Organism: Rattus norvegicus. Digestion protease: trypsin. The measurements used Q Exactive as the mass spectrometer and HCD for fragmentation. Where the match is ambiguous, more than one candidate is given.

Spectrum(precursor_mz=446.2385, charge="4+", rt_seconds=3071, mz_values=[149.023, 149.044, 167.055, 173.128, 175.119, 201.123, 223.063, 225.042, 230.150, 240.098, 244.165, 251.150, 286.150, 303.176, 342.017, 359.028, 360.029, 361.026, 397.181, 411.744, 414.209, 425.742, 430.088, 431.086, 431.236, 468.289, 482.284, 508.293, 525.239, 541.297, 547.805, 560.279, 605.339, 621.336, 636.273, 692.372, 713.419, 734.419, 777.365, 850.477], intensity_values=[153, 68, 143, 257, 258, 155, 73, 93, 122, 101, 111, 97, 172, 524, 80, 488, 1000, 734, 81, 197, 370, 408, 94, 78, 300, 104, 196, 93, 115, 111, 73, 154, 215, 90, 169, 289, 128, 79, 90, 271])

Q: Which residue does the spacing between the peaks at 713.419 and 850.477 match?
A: The distance between the peaks is 137.058, which fits the residue mass of histidine (H), 137.059.

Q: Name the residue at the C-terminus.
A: R, arginine.

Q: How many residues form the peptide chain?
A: The peptide is 14 residues long.

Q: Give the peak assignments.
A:
175.119 → y1
230.150 → b2
286.150 → y2-NH3
303.176 → y2
414.209 → y3-NH3
425.742 → b7++
431.236 → y3
482.284 → b8++
547.805 → b9++
560.279 → y4
713.419 → b6
850.477 → b7

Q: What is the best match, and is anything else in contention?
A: TKLEQLHIMQEQQR
Est. probability: 99%

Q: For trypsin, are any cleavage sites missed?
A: 1, located after K2.